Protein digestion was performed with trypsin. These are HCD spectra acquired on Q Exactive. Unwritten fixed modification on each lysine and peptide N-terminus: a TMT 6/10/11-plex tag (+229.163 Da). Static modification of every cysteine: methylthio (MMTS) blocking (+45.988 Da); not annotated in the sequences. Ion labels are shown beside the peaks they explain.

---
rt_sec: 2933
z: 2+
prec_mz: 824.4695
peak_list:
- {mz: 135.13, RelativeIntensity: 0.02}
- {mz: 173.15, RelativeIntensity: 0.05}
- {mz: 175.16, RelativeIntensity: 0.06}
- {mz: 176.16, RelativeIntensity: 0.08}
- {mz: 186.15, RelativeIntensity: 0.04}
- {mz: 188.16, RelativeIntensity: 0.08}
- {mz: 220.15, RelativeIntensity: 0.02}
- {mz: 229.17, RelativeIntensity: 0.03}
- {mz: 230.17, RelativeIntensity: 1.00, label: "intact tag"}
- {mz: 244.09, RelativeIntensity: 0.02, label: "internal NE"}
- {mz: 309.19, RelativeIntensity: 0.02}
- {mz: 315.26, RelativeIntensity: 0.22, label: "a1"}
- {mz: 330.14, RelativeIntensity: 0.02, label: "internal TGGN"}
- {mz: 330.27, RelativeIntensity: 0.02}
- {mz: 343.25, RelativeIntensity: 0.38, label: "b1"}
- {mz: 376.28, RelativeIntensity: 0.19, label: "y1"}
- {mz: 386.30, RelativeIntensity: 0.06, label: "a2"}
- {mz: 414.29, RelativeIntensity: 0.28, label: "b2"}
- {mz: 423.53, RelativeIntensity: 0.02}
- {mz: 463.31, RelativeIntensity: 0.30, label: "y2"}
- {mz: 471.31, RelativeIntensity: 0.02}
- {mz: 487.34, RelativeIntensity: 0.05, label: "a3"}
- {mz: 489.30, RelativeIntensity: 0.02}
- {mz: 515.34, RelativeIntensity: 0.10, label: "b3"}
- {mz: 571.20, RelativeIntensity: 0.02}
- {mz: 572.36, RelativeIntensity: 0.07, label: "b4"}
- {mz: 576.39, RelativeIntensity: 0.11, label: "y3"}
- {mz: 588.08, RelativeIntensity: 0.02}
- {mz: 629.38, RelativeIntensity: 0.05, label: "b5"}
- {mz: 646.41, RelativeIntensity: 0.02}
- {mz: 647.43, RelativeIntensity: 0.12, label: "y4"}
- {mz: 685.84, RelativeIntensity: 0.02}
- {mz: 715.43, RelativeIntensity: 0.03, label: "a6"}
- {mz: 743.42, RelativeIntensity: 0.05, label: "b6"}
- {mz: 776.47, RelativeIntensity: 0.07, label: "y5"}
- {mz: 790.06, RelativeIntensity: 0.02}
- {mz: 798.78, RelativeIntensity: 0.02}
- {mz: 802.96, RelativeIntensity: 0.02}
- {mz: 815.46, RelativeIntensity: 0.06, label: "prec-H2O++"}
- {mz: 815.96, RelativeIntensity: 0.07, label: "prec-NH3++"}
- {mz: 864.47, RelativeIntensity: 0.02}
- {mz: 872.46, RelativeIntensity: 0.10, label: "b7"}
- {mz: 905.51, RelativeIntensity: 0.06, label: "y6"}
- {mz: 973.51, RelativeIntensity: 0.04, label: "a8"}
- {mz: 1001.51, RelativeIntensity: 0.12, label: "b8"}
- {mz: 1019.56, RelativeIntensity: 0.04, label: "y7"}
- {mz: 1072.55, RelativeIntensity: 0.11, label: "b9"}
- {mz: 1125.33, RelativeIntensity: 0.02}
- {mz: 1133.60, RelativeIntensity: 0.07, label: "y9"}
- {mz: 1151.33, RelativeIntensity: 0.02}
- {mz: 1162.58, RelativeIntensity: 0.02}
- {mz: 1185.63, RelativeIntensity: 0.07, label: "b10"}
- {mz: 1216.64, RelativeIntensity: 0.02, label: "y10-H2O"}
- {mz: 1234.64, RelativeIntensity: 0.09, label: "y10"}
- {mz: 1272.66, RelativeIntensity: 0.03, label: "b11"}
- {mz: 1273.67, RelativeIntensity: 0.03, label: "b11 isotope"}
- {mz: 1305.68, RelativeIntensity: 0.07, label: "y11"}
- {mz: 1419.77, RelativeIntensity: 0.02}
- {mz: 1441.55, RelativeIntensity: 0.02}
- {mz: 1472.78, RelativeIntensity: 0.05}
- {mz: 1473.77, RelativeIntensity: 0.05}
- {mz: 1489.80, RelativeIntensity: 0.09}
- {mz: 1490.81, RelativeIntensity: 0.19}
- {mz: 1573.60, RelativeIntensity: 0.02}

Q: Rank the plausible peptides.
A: LATGGNEEALSK
Probability: 99%
Lower-ranked matches: none

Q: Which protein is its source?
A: Carnitine O-palmitoyltransferase 2, mitochondrial (CPT2, G1TC19), residues 257 to 268.

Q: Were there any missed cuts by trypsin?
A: None present.

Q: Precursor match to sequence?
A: Against the calculated m/z of 824.4695, the error is 0.0 ppm.

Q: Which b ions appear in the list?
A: b1, b2, b3, b4, b5, b6, b7, b8, b9, b10 and b11.